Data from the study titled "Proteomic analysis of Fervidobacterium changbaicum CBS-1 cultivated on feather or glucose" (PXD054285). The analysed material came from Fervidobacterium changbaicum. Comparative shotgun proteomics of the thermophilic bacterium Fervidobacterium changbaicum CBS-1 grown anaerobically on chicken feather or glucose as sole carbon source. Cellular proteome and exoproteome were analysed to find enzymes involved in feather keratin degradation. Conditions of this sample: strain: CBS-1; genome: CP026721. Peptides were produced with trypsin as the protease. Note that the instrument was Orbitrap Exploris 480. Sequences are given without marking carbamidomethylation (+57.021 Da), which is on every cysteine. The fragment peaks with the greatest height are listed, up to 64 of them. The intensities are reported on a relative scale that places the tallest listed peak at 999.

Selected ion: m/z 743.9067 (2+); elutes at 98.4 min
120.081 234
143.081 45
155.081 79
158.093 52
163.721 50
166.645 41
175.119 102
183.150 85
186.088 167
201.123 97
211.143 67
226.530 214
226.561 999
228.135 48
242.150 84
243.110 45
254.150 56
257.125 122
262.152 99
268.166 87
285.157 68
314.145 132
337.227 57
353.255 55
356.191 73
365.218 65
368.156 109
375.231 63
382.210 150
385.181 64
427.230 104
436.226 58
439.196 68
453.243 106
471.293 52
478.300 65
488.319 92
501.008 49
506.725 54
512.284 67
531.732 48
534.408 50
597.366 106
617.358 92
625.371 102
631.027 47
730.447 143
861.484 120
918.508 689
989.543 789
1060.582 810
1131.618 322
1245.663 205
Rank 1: AGINAAAGMLELLSR
Certainty: 50%
Competing matches: AGINAAAGMLEILSR, 50%
Neutral mass: 1485.799 Da
Peak identities, assuming the first:
- y1, 175.12
- y2, 262.15
- y3, 375.23
- y4, 488.32
- y5, 617.36
- y6, 730.45
- y7, 861.48
- y8, 918.51
- y9, 989.54
- y10, 1060.58
- y11, 1131.62
- y12, 1245.66
- b3, 242.15
- b4, 356.19
- b5, 427.23
- y1-17, 158.09
- y4-17, 471.29
- int(AA), 143.08
- int(NA), 186.09
- int(LS), 201.12
- int(IN), 228.14
- int(NAA), 257.13
- int(GIN), 285.16